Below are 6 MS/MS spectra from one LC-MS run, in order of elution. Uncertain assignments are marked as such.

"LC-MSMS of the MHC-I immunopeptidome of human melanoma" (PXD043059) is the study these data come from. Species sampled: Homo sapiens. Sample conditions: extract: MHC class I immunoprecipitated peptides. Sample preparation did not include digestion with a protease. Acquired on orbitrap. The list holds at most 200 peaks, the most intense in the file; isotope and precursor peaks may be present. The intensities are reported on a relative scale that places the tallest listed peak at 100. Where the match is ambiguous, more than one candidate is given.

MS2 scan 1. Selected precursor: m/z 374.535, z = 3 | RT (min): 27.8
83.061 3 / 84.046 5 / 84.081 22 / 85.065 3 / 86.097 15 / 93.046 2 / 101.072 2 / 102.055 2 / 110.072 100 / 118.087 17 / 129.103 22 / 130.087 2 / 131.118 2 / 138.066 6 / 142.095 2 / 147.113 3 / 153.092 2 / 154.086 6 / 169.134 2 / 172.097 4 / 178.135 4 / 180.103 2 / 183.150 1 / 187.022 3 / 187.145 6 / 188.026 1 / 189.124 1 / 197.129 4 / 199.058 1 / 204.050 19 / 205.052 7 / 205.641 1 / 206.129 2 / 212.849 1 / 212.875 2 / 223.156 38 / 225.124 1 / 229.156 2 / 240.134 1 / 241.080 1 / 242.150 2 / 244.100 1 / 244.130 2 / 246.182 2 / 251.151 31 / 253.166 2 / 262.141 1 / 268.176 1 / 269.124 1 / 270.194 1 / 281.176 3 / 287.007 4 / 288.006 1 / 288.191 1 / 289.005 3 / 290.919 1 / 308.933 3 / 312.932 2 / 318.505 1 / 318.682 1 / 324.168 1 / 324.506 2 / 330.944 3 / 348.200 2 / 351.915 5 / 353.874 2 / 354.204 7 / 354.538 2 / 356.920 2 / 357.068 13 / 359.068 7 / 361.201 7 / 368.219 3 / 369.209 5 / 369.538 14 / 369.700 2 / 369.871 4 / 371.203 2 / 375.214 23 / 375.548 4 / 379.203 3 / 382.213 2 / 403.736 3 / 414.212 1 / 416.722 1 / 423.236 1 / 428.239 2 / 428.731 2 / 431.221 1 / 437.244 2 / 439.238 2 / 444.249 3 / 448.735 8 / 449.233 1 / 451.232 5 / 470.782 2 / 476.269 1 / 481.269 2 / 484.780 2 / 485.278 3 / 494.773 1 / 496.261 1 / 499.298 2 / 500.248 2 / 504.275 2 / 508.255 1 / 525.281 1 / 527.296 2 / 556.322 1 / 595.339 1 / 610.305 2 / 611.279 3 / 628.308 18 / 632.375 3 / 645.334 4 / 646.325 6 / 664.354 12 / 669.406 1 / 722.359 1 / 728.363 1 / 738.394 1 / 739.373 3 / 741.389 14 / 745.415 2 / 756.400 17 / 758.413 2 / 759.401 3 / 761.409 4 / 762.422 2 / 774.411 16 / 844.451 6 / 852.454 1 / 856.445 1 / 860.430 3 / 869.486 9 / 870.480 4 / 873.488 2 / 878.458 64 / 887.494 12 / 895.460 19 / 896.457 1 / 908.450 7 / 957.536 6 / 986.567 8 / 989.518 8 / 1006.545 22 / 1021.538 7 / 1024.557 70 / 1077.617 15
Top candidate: unidentified
Neutral mass: 1120.583 Da
Part of the spectrum fits: HLQERVDKV [z=3] - 118.087 -> y1 | 246.182 -> y2 | 251.151 -> b2 | 508.255 -> b4 | 664.354 -> b5 | 745.415 -> y6 | 986.567 -> y8 | 1006.545 -> b8

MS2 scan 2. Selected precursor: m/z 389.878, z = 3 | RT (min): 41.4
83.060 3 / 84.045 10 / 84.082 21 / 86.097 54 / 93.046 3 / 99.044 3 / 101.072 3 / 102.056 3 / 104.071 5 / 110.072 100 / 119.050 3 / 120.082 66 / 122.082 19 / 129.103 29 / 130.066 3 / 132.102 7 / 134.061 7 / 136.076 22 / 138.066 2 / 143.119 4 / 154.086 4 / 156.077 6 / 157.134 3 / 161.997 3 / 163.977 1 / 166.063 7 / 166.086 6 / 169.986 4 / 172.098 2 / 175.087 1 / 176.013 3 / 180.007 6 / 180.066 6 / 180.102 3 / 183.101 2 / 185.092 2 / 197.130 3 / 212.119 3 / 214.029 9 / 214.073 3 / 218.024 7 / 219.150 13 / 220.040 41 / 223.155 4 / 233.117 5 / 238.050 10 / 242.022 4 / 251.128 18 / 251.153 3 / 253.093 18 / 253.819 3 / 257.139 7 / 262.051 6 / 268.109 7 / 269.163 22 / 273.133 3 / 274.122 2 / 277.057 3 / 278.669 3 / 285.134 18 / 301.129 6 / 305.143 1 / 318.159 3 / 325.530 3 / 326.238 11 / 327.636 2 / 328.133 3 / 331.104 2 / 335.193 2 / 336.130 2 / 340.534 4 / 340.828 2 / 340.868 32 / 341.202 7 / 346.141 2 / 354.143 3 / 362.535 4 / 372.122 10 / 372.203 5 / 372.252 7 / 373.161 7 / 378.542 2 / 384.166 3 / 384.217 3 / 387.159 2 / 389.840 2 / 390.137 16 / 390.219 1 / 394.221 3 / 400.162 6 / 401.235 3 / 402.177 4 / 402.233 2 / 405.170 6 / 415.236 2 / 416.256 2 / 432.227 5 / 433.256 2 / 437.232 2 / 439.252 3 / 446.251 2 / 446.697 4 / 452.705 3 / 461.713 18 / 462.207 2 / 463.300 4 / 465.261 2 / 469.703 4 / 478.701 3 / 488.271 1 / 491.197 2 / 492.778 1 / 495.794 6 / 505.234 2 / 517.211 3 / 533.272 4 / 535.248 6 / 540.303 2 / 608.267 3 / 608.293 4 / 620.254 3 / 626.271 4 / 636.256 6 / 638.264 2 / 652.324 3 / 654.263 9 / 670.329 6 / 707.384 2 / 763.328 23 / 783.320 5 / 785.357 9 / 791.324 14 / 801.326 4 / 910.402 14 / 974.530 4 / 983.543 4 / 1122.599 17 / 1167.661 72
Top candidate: no peptide assigned
Neutral mass: 1166.612 Da

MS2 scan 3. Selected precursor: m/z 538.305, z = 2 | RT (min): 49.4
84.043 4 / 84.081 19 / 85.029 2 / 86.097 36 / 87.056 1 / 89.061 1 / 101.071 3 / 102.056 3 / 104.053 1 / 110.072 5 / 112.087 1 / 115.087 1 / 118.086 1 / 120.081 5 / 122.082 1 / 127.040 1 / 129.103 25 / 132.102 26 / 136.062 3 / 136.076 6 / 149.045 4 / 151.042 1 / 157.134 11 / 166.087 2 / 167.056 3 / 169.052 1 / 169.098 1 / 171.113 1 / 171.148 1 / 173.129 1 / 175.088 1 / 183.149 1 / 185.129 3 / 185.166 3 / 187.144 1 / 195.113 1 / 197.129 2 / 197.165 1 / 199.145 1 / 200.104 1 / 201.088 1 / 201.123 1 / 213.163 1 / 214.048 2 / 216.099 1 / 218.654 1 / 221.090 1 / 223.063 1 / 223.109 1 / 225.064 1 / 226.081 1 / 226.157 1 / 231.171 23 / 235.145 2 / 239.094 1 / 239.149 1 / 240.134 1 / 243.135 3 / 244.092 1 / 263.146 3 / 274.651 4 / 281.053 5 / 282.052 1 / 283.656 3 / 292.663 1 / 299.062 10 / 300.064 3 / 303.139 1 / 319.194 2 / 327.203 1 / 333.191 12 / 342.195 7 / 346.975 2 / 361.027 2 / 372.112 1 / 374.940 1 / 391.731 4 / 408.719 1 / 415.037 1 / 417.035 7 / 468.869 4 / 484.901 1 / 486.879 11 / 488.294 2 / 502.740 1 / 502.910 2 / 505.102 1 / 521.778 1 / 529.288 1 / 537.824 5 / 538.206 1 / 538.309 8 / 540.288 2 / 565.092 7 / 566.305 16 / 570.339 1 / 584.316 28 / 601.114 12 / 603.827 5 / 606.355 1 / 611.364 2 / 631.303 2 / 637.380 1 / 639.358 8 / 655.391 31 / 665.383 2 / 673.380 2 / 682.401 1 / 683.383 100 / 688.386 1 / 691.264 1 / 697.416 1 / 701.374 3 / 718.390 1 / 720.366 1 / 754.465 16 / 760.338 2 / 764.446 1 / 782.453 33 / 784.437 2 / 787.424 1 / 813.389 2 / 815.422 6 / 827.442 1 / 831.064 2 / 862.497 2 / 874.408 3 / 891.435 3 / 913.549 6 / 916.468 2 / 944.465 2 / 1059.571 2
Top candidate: no peptide assigned
Neutral mass: 1074.595 Da

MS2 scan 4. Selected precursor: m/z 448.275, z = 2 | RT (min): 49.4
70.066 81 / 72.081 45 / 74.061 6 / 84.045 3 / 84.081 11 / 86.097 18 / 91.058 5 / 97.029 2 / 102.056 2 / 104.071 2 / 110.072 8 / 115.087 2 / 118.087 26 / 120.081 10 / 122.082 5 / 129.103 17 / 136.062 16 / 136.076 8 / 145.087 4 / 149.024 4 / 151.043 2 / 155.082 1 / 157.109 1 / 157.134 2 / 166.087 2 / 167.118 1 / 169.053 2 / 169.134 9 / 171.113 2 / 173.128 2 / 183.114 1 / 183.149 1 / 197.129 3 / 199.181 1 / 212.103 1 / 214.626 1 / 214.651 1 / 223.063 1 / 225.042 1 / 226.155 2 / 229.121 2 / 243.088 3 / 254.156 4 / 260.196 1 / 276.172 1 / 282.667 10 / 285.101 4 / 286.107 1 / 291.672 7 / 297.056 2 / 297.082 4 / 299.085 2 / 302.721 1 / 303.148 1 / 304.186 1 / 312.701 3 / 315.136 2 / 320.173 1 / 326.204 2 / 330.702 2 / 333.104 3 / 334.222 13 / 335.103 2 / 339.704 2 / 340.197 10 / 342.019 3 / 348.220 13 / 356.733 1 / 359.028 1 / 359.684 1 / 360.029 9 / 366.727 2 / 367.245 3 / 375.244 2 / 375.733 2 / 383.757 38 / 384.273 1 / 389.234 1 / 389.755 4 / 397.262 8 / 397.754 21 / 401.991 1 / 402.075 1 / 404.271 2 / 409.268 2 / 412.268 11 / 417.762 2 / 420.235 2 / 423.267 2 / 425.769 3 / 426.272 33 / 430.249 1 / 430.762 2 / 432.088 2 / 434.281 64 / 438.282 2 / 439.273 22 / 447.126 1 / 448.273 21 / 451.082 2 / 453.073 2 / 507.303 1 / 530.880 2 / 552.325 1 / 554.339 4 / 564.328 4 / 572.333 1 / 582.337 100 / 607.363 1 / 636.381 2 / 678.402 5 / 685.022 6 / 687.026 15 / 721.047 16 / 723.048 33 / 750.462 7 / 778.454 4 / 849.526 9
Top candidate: RPIASGPVV (85%)
Mods: none
Chemical formula: C40H70N12O11
Neutral mass: 894.535 Da
Peaks accounted for: 70.066 -> P immonium | 72.081 -> V immonium | 86.097 -> L/I immonium | 118.087 -> y1 | 282.667 -> b6-H2O²⁺ | 291.672 -> b6²⁺ | 340.197 -> b7²⁺ | 367.245 -> b3 | 438.282 -> b4 | 439.273 -> p-H2O²⁺ | 448.273 -> p²⁺ | 507.303 -> b5-H2O | 554.339 -> a6 | 564.328 -> b6-H2O | 582.337 -> b6 | 750.462 -> a8 | 778.454 -> b8

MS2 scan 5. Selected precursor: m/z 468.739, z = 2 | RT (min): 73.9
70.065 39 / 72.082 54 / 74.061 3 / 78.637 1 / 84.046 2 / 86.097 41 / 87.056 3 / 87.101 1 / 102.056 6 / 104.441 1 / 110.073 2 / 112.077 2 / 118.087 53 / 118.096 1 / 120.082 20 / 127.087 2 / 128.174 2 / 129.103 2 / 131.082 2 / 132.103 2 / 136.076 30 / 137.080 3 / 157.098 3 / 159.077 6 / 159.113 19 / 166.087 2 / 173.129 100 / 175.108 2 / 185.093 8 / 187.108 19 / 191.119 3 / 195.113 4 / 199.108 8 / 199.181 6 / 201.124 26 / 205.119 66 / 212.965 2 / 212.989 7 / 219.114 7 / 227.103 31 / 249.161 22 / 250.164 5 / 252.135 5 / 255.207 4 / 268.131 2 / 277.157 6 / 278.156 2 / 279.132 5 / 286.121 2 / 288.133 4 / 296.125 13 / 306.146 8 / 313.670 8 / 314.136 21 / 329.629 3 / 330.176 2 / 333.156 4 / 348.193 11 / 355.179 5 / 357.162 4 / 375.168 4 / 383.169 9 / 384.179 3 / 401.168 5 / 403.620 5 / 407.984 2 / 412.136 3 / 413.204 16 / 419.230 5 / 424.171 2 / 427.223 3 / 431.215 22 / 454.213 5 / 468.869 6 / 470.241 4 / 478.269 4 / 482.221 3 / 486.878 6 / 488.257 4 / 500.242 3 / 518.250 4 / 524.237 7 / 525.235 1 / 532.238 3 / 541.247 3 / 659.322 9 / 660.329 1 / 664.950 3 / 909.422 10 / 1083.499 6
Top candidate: SIFASPESV (95%)
Mods: none
Chemical formula: C42H65N9O15
Neutral mass: 935.463 Da
Peaks accounted for: 70.065 -> P immonium | 72.082 -> V immonium | 84.046 -> E-H2O immonium | 86.097 -> L/I immonium | 87.101 -> L/I immonium M+1 | 102.056 -> E immonium | 118.087 -> y1 | 120.082 -> F immonium | 131.082 -> internal AS-CO | 157.098 -> internal SP-CO | 159.077 -> internal AS | 173.129 -> a2 | 185.093 -> internal SP | 187.108 -> y2-H2O | 191.119 -> internal FA-CO | 199.108 -> internal PE-CO | 201.124 -> b2 | 205.119 -> y2 | 219.114 -> internal FA | 227.103 -> internal PE | 288.133 -> internal FAS-H2O | 296.125 -> internal SPE-H2O | 306.146 -> internal FAS | 314.136 -> internal SPE | 348.193 -> b3 | 401.168 -> internal SPES | 413.204 -> y4-H2O | 419.230 -> b4 | 431.215 -> y4 | 488.257 -> b5-H2O | 500.242 -> y5-H2O | 518.250 -> y5

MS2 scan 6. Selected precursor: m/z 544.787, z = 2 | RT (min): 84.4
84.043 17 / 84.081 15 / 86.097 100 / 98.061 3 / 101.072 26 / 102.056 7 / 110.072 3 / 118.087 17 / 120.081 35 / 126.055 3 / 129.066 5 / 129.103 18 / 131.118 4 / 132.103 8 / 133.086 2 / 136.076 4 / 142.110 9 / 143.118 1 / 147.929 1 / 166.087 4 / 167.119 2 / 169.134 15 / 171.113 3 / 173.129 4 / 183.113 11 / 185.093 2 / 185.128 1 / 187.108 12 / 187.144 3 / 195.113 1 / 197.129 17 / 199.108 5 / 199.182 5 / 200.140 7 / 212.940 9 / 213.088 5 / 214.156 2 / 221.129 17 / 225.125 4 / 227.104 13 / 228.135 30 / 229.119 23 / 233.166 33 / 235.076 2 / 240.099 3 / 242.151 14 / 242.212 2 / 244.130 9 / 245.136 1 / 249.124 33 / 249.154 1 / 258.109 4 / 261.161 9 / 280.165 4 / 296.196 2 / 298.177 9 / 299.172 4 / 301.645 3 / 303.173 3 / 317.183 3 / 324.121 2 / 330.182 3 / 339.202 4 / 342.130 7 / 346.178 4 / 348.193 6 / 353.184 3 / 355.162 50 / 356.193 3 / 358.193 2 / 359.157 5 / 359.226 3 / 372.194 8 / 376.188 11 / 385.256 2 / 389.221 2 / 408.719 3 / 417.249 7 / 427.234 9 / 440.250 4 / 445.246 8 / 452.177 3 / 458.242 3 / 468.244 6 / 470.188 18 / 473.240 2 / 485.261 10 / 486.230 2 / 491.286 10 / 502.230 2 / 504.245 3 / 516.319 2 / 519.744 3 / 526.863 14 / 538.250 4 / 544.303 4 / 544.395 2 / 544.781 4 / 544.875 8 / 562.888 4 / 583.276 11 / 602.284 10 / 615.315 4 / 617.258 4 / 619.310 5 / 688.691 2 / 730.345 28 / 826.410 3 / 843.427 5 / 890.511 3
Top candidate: FIDPEQIQV (95%)
Mods: none
Chemical formula: C50H77N11O16
Neutral mass: 1087.559 Da
Peaks accounted for: 86.097 -> L/I immonium | 101.072 -> Q immonium | 102.056 -> E immonium | 118.087 -> y1 | 120.081 -> F immonium | 228.135 -> y2-H2O | 229.119 -> y2-NH3 | 233.166 -> a2 | 261.161 -> b2 | 324.121 -> internal DPE-H2O | 342.130 -> internal DPE | 348.193 -> a3 | 355.162 -> internal PEQ | 359.226 -> y3 | 376.188 -> b3 | 445.246 -> a4 | 468.244 -> internal PEQI | 470.188 -> internal DPEQ | 473.240 -> b4 | 602.284 -> b5 | 730.345 -> b6 | 843.427 -> b7